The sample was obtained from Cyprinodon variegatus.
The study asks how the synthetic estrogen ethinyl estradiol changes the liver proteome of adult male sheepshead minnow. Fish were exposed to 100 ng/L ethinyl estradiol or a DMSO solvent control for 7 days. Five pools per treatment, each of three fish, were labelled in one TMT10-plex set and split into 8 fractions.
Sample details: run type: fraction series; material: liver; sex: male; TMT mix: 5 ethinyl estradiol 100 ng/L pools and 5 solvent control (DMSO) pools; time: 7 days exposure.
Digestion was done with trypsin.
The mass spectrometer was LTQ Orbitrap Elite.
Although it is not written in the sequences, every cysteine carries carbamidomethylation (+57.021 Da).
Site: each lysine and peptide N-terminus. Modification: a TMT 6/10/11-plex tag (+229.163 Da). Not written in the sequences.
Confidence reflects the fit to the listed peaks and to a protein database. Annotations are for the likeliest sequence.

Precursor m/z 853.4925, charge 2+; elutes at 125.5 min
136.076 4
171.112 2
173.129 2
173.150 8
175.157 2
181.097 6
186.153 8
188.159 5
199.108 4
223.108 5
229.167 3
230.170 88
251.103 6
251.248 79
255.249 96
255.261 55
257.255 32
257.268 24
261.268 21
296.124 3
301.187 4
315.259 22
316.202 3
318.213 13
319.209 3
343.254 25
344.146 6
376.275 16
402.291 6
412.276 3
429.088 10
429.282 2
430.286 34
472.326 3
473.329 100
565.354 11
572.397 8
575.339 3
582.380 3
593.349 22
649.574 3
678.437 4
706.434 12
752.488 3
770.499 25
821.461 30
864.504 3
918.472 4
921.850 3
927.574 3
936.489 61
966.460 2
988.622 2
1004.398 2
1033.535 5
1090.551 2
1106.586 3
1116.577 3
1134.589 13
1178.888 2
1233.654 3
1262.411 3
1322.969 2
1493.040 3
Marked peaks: immonium Y (136.076); int PT-CO (171.112); int PT-H2O (181.097); int PT (199.108); int SY-CO (223.108); tag ion (230.170); int SY (251.103); a1 (315.259); b1 (343.254); int LDD (344.146); y1 (376.275); a2 (402.291); b2-H2O (412.276); b2 (430.286); y2 (473.329); a3 (565.354); y3 (572.397); b3-H2O (575.339); b3 (593.349); a4 (678.437); b4 (706.434); y5-H2O (752.488); y5 (770.499); b5 (821.461); b6-H2O (918.472); b6 (936.489); b7 (1033.535); a8 (1106.586); b8-H2O (1116.577); b8 (1134.589); b9 (1233.654)
Match: LSYLDDPTVPK
Conf.: 99%
Not ruled out: none
Chemical formula: C73[13C]8H130N14[15N]2O23
Bonds covered: 10 of 10
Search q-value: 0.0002
Organism: Cyprinodon variegatus
Residues whose order the peaks leave open: none